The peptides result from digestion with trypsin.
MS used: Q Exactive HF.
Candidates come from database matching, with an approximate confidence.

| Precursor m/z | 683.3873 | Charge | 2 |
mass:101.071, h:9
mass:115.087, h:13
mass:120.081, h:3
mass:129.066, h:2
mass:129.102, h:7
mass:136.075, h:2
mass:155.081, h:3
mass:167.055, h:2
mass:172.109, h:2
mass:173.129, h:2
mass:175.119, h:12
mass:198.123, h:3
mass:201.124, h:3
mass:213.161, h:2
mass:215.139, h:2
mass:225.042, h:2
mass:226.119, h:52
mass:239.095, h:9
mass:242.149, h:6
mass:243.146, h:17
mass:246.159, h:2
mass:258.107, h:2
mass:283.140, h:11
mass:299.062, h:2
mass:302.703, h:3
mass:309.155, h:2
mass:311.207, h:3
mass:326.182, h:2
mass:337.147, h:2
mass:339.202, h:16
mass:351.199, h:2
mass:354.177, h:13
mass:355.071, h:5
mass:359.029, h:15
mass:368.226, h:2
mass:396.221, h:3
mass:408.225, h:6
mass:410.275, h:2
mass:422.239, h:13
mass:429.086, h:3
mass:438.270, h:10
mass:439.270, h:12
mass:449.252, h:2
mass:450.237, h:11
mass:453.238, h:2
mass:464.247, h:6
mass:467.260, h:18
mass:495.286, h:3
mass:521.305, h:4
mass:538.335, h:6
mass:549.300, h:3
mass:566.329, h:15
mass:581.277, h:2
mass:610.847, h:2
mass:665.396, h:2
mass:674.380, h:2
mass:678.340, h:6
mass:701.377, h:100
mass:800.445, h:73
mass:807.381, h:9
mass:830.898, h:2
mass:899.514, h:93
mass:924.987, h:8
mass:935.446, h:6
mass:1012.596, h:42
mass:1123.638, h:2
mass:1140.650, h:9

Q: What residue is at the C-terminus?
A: It is arginine (R).

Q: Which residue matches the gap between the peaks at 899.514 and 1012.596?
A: Between the peaks lies a gap of 113.082, matching leucine or isoleucine (L/I), for which the residue mass is 113.084.

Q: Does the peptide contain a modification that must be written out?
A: None.

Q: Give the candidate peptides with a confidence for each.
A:
1. AGPQLVVPMLNAR | firm, 99%

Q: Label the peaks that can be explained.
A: y1 = 175.119 | y2 = 246.159 | y6 = 701.377 | y7 = 800.445 | y8 = 899.514 | y9 = 1012.596 | y10 = 1140.650 | b2 = 129.066 | b3 = 226.119 | b4 = 354.177 | b5 = 467.260 | b6 = 566.329 | b7 = 665.396 | y10-NH3 = 1123.638 | y11-NH3^2 = 610.847 | b4-NH3 = 337.147 | b5-H2O = 449.252 | b5-NH3 = 450.237 | b6-NH3 = 549.300 | a2 = 101.071 | a3 = 198.123 | a4 = 326.182 | a6 = 538.335 | p-H2O^2 = 674.380 | int(GP) = 155.081 | int(LV) = 213.161 | int(QL) = 242.149 | int(GPQ) = 283.140 | int(PQL) = 339.202 | int(PQLV) = 438.270

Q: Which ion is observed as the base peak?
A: m/z 701.377 is assigned as y6, that is, the last 6 residues (PMLNAR), charge 1+.